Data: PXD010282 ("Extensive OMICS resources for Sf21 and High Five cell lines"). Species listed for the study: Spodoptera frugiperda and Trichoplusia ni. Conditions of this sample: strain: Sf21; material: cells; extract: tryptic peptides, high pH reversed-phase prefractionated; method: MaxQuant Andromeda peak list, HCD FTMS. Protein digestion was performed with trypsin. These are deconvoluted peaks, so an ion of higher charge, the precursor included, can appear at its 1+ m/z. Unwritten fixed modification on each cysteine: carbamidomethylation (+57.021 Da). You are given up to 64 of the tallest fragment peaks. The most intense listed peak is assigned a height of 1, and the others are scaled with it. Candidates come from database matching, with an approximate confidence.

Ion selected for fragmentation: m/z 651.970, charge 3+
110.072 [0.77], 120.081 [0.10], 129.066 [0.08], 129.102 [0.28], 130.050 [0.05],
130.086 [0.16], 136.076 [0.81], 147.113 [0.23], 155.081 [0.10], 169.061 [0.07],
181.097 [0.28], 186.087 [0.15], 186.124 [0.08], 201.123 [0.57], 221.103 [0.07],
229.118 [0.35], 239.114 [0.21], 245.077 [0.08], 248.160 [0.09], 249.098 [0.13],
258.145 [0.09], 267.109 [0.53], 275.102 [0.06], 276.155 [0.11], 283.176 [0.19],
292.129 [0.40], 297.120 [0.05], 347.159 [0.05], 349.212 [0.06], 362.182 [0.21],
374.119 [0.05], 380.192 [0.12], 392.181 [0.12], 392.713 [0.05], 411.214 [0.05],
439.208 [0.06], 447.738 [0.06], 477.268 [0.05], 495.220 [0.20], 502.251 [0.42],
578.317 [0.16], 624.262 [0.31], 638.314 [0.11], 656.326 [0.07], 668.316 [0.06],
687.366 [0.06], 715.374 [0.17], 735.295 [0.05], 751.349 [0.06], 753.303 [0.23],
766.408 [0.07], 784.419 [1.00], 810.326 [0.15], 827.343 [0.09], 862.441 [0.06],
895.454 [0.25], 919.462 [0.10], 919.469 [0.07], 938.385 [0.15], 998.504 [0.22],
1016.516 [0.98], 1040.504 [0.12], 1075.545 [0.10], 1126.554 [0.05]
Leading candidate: HELN(+0.98)EEGQPGFHTQTTK, probability 99%
Mods: deamidation on N4 | Theoretical neutral mass: 1952.8864 Da | Cleavages seen: 15 of 16 | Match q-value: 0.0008 | Residues whose order the peaks leave open: H1-E2
What each peak is: 147.113 is y(1); 248.160 is y(2); 349.212 is y(3); 477.268 is y(4); 578.317 is y(5); 715.374 is y(6); 862.441 is y(7); 919.462 is y(8); 1016.516 is y(9); 267.109 is b(2); 380.192 is b(3); 495.220 is b(4); 624.262 is b(5); 753.303 is b(6); 810.326 is b(7); 938.385 is b(8); 129.102 is y(1)-H2O; 130.086 is y(1)-NH3; 998.504 is y(9)-H2O; 1126.554 is y(10)-H2O; 249.098 is b(2)-H2O; 362.182 is b(3)-H2O; 735.295 is b(6)-H2O; 239.114 is a(2); 155.081 is internal PG; 186.087 is internal GQ; 201.123 is internal LN(+0.98)-CO; 229.118 is internal LN(+0.98); 245.077 is internal N(+0.98)E; 374.119 is internal N(+0.98)EE; 439.208 is internal PGFH; 668.316 is internal PGFHTQ; 110.072 is imm. H; 120.081 is imm. F